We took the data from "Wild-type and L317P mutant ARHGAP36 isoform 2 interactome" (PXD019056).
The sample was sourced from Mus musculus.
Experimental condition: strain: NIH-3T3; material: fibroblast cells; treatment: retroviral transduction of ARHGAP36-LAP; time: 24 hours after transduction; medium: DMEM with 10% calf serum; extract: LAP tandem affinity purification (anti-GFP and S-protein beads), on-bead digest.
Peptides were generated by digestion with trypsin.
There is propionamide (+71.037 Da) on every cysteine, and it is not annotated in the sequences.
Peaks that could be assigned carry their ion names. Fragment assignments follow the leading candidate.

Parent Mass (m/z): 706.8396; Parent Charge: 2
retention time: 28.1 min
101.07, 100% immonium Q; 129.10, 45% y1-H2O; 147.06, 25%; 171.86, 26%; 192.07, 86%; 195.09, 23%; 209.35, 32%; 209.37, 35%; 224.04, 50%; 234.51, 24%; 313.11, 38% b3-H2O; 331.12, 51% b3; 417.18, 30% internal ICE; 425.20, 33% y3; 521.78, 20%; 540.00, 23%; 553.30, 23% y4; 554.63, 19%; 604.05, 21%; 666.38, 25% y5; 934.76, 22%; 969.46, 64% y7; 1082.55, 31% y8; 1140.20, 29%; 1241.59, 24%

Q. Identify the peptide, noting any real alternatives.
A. DSQICELKYDK
Probability correct: 0.99

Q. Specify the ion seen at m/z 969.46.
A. It is y7 at m/z 969.46: the last 7 residues (CELKYDK), charge 1+.

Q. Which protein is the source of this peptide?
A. Mesencephalic astrocyte-derived neurotrophic factor (Manf, Q9CXI5), residues 110 to 120.

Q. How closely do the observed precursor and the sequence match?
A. The mass error is -0.5 ppm, as the calculated m/z is 706.8399.

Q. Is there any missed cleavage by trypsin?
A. 1, located after K8.